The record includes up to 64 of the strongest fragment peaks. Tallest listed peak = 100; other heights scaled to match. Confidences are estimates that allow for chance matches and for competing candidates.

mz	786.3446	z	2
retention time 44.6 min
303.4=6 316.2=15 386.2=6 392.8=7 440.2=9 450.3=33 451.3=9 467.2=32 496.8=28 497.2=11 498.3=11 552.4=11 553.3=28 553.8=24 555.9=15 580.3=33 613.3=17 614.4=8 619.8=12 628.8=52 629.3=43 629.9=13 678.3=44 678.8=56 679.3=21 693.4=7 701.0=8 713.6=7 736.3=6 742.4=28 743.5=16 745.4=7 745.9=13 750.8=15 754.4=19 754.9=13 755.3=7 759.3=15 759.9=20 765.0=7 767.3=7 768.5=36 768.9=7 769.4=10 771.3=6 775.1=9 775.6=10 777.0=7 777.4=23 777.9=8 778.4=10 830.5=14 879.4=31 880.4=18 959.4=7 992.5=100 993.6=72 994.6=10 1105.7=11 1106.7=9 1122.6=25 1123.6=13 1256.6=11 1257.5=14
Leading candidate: SEVC(+47.98)ILHEYM(+15.99)QR
Estimated probability: 90%
PTMs: trioxidation on C4 and oxidation on M10
Chemical formula: C64H102N18O24S2
Error: -0.6 ppm
Bonds covered: 9 of 11
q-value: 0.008
From protein: Microprocessor complex subunit DGCR8 (DGCR8, Q8WYQ5)
Location: 511-522
Order not shown by the fragments: S1-E2, Q11-R12
Matched peaks: 303.4: y2; 316.2: b3; 440.2: y6 2+; 450.3: y3; 451.3: y3 iso1; 467.2: b4; 496.8: y7 2+; 552.4: a5; 580.3: b5; 613.3: y4; 614.4: y4 iso1; 628.8: y9 2+; 678.8: y10 2+; 693.4: b6; 742.4: y5; 743.5: y5 iso1; 777.4: p-H2O 2+; 830.5: b7; 879.4: y6; 880.4: y6 iso1; 959.4: b8; 992.5: y7; 993.6: y7 iso1; 1105.7: y8; 1106.7: y8 iso1; 1122.6: b9; 1123.6: b9 iso1; 1256.6: y9

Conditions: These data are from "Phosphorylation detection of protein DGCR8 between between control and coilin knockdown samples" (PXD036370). Sample from Homo sapiens. Experimental condition: material: DGCR8 protein gel band; genotype: coilin knockdown; extract: in-gel tryptic digest. Proteins were subjected to digestion with trypsin. Acquisition details: instrument Orbitrap Fusion, fragmentation CID. Fragment m/z values are accurate only to about 0.5.